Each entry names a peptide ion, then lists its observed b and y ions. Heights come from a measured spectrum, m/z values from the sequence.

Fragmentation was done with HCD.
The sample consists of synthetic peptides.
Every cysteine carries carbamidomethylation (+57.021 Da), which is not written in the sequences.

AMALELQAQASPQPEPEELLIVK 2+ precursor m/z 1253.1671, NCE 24
147.11 2 y1
246.18 12 y2
274.12 5 b3
359.27 14 y3
387.21 4 b4
472.35 9 y4
516.25 14 b5
585.43 4 y5
629.33 17 b6
714.48 2 y6
757.39 21 b7
828.43 32 b8
939.00 2 y17++
940.57 20 y8
956.49 25 b9
995.55 6 y18++
1027.52 38 b10
1060.07 1 y19++
1114.56 37 b11
1166.67 34 y10
1294.73 3 y11
1339.67 10 b13
1391.78 100 y12
1478.81 54 y13
1549.85 31 y14
1565.76 5 b15
1677.91 14 y15
1748.94 15 y16
1877.00 4 y17
1990.09 1 y18

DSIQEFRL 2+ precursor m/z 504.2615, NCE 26
132.10 1 y1
203.07 12 b2
288.20 7 y2
316.15 7 b3
346.69 8 y5++
403.23 23 y6++
435.27 19 y3
438.71 3 b7++
444.21 3 b4
564.31 45 y4
573.25 2 b5
692.37 100 y5
805.46 13 y6
876.42 2 b7

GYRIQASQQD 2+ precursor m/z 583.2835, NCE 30
134.04 11 y1
262.10 55 y2
309.67 2 b5++
345.19 9 b6++
377.19 28 b3
388.71 12 b7++
390.16 4 y3
452.74 12 b8++
477.19 5 y4
490.28 15 b4
516.76 14 b9++
548.23 5 y5
618.34 66 b5
689.37 78 b6
776.40 67 b7
904.46 100 b8
945.47 4 y8
1032.52 3 b9

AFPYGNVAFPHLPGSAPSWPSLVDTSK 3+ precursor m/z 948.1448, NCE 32
147.11 6 y1
219.11 15 b2
234.14 5 y2
316.17 7 b3
335.19 18 y3
423.73 6 y8++
450.22 20 y4
516.77 1 y9++
536.25 3 b5
549.29 19 y5
608.81 14 y11++
644.33 2 y12++
662.37 8 y6
749.36 23 b7
764.89 22 y15++
820.40 2 b8
821.43 6 y16++
846.46 100 y8
889.96 5 y17++
938.48 16 y18++
967.47 1 b9
1012.02 5 y19++
1032.54 13 y9
1047.54 5 y20++
1097.07 1 y21++
1119.57 8 y10
1154.09 2 y22++
1182.60 11 y23++
1201.58 2 b11
1216.62 55 y11
1264.13 5 y24++
1287.66 6 y12
1312.66 12 y25++
1314.66 3 b12
1374.69 3 y13
1431.71 5 y14
1528.76 69 y15
1641.85 5 y16
1875.96 5 y18

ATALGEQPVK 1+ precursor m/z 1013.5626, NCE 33
147.11 23 y1
173.09 5 b2
244.13 13 b3
246.18 10 y2
343.23 100 y3
357.21 20 b4
414.23 13 b5
471.29 18 y4
543.28 23 b6
600.34 12 y5
657.36 35 y6
671.34 24 b7
768.39 7 b8
770.44 17 y7
841.48 15 y8
867.46 4 b9

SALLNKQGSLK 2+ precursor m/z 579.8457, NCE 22
147.11 23 y1
159.08 20 b2
260.20 7 y2
272.16 61 b3
347.23 4 y3
385.24 19 b4
387.73 7 y7++
404.25 12 y4
444.27 40 y8++
450.25 5 b9++
499.29 8 b5
500.81 100 y9++
532.31 20 y5
536.33 12 y10++
627.38 4 b6
660.40 28 y6
755.44 7 b7
774.45 79 y7
887.53 51 y8
899.49 10 b9
1000.61 12 y9
1012.58 21 b10

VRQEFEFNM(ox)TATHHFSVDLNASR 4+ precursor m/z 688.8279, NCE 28
175.12 11 y1
256.18 5 b2
262.15 3 y2
330.68 4 b5++
333.19 11 y3
395.20 14 b6++
447.23 34 y4
468.73 6 b7++
513.28 29 b4
525.75 13 b8++
560.32 36 y5
568.27 7 y15+++
573.29 17 y10++
599.27 18 b9++
606.28 14 y16+++
631.29 8 b15+++
641.82 12 y11++
649.80 4 b10++
655.31 19 y17+++
660.30 6 b16+++
660.35 30 b5
675.34 47 y6
685.31 36 b11++
692.34 22 y12++
693.32 6 b17+++
727.86 45 y13++
731.67 18 b18+++
774.41 16 y7
778.38 67 y14++
789.39 100 b6
804.37 3 b13++
851.90 33 y15++
861.44 36 y8
872.90 7 b14++
908.92 33 y16++
936.46 32 b7
982.46 9 y17++
989.95 2 b16++
1008.51 23 y9
1039.48 3 b17++
1046.98 3 y18++
1050.50 18 b8
1096.99 4 b18++
1145.57 15 y10
1282.63 3 y11

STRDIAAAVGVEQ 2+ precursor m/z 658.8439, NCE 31
147.08 78 y1
276.12 57 y2
375.19 6 y3
393.71 16 b8++
432.21 20 y4
443.24 11 b9++
460.22 7 b4
471.75 22 b10++
531.28 14 y5
573.30 8 b5
644.34 18 b6
715.37 29 b7
786.41 60 b8
857.47 19 y9
885.48 83 b9
942.50 92 b10
1041.57 100 b11
1170.61 58 b12

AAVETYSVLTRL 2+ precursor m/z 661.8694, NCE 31
143.08 27 b2
242.15 34 b3
288.20 8 y2
371.19 12 b4
389.25 21 y3
472.24 4 b5
502.33 40 y4
601.40 19 y5
688.44 69 y6
851.50 78 y7
952.55 100 y8
1081.59 89 y9
1180.66 13 y10

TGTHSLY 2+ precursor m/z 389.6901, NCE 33
159.08 11 b2
182.08 100 y1
242.61 4 b5++
295.17 3 y2
397.18 19 b4
484.22 33 b5
519.26 8 y4
597.30 5 b6
620.30 3 y5
677.33 13 y6

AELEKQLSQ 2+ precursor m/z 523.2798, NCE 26
147.08 56 y1
201.09 94 b2
234.11 54 y2
314.17 16 b3
347.19 13 y3
423.24 37 y7++
443.21 10 b4
450.25 2 b8++
475.25 6 y4
571.31 4 b5
603.35 37 y5
699.37 20 b6
732.39 56 y6
812.45 38 b7
845.47 100 y7
899.48 32 b8
974.52 3 y8

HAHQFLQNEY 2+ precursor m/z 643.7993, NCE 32
182.08 54 y1
209.10 33 b2
311.15 65 b5++
346.16 25 b3
367.69 39 b6++
431.72 77 b7++
474.22 52 b4
488.74 46 b8++
553.26 26 b9++
621.29 90 b5
734.37 100 b6
862.43 48 b7
976.47 21 b8

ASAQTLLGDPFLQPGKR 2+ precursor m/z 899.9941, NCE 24
175.12 4 y1
457.29 35 y4
459.22 9 b5
572.30 17 b6
585.35 9 y5
685.39 17 b7
721.41 4 y13++
820.96 9 y15++
857.44 30 b9
942.55 100 y8
1057.58 13 y9
1114.60 52 y10
1227.68 30 y11
1340.77 9 y12
1342.70 9 b13
1441.82 9 y13